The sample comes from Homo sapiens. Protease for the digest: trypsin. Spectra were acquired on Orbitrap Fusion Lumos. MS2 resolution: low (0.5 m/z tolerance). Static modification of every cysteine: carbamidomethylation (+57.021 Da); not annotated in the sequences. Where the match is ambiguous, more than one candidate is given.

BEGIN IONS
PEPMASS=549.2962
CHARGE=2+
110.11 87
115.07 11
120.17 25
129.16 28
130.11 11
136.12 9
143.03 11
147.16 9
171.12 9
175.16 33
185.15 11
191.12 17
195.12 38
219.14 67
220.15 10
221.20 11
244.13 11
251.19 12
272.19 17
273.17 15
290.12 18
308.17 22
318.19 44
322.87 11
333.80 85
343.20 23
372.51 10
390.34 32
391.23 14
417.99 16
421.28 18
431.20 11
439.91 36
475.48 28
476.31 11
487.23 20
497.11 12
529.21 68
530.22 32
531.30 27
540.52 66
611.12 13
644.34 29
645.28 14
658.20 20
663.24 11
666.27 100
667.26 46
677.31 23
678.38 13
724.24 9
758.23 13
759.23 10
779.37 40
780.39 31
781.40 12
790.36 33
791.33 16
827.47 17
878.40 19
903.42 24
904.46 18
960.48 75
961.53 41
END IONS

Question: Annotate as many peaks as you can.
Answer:
175.16  y1
677.31  y5
790.36  y6
903.42  y7
960.48  y8
195.12  b2
308.17  b3
421.28  b4
663.24  b6
290.12  b3-H2O
540.52  parent-H2O^2
136.12  imm Y
678.38  y5 13C
791.33  y6 13C
904.46  y7 13C
961.53  y8 13C

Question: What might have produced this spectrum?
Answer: HGLLQNPYR, 95%